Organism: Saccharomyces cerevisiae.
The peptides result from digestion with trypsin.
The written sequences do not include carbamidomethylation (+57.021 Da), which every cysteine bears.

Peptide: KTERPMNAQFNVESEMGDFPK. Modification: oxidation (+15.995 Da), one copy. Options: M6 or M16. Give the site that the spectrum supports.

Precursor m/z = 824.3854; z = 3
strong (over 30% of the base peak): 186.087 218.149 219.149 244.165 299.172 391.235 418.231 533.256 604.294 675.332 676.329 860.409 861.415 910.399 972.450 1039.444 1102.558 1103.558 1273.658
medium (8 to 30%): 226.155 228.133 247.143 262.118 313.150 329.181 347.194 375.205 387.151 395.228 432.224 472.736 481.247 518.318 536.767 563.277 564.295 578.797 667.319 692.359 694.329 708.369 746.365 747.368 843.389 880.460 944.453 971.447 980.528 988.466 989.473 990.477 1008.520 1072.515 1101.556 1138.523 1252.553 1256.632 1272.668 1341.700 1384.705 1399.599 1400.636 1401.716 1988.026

Checked against y_8 at 910.399, y_9 at 1039.444 and y_11 at 1252.553: M6 fits, no fit for M16. The modification sits at M6, so the peptide is KTERPM(+15.99)NAQFNVESEMGDFPK.

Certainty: near certain
Assignments: 226.155 y_2-H2O, 244.165 y_2, 391.235 y_3, 472.736 b_8++, 536.767 b_9++, 563.277 y_5, 667.319 b_11++, 694.329 y_6, 880.460 b_8-CH4SO, 910.399 y_8, 944.453 b_8, 1008.520 b_9-CH4SO, 1039.444 y_9, 1072.515 b_9, 1138.523 y_10, 1252.553 y_11, 1399.599 y_12